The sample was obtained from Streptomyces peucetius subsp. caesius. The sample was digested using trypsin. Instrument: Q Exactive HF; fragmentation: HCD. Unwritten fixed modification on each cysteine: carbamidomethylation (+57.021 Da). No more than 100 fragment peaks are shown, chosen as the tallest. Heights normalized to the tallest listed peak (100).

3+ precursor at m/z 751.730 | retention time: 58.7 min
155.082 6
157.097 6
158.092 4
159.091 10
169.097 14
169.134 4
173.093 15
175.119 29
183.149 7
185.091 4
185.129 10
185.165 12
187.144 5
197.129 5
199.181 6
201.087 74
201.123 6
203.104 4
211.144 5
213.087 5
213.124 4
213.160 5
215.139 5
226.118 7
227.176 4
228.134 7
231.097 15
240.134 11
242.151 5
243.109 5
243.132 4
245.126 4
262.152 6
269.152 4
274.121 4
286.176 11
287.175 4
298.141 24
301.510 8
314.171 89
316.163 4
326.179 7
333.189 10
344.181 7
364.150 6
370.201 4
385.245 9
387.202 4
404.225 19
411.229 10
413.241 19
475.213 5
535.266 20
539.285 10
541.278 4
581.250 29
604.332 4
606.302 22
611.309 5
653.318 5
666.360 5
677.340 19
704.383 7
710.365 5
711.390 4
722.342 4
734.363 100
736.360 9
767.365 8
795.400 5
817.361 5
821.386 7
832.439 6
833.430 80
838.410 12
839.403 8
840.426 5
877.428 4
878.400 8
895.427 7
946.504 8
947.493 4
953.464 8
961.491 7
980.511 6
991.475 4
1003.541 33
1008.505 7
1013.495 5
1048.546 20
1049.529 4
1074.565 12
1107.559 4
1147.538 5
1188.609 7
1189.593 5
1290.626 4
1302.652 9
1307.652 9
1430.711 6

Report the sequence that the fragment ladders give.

Charge 3+ and m/z 751.730 put the neutral mass of the precursor at 2252.168 Da.

The y-ion series, read from the C-terminus, with a start of 19.018 (water plus a proton):
y1 175.119: +156.101 = R
y2 262.152: +87.033 = S
y3 333.189: +71.037 = A
y4 404.225: +71.036 = A
y5 535.266: +131.041 = M
y6 606.302: +71.036 = A
y7 677.340: +71.038 = A
y8 734.363: +57.023 = G
y9 833.430: +99.067 = V
y10 946.504: +113.074 = L/I
y11 1003.541: +57.037 = G
y12 1074.565: +71.024 = A
y13 1188.609: +114.044 = N
y14 1302.652: +114.043 = N
y15 1430.711: +128.059 = Q
From the end of the y ladder to the whole peptide (MH+): 822.46 = a stretch that the mass alone does not identify

b series, N-terminal end first, starting from the mass of a proton (1.007):
b2 201.087: +200.080 = a gap that could be A + E
b3 314.171: +113.084 = L/I
b4 413.241: +99.070 = V
b? 710.365: +297.124 = a stretch that the mass alone does not identify
b? 1307.652: +597.287 = a stretch that the mass alone does not identify

The complement of y 1430.711 lies 113.11 from b 710.365: L/I

These singly charged ions give only part of the sequence: {200.080}LV{297.124}LQNNAGLVGAAMAASR. L = Leu or Ile.

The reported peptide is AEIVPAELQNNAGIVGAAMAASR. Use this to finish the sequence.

200.080: AE, 200.080 by calculation
297.124: PAE, 297.132 by calculation
Its calculated mass is 2252.158 Da, and the precursor gives 2252.168.

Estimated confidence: near certain, 99%
Peak assignments: 175.119: y_1; 262.152: y_2; 333.189: y_3; 404.225: y_4; 535.266: y_5; 606.302: y_6; 677.340: y_7; 734.363: y_8; 833.430: y_9; 946.504: y_10; 1003.541: y_11; 1074.565: y_12; 1188.609: y_13; 1302.652: y_14; 1430.711: y_15; 201.087: b_2; 314.171: b_3; 413.241: b_4; 710.365: b_7; 1307.652: b_13; 158.092: y_1-NH3; 245.126: y_2-NH3; 316.163: y_3-NH3; 387.202: y_4-NH3; 961.491: y_20-H2O(2+); 1048.546: b_10-NH3; 1290.626: b_13-NH3; 173.093: a_2; 286.176: a_3; 385.245: a_4; 157.097: int. VG; 169.097: int. PA; 169.134: int. VP-CO; 185.165: int. IV-CO; 197.129: int. VP; 213.160: int. IV; 215.139: int. EI-CO; 228.134: int. VGA; 242.151: int. LQ; 243.109: int. QN; 243.132: int. EI; 274.121: int. AAM; 298.141: int. PAE; 539.285: int. PAELQ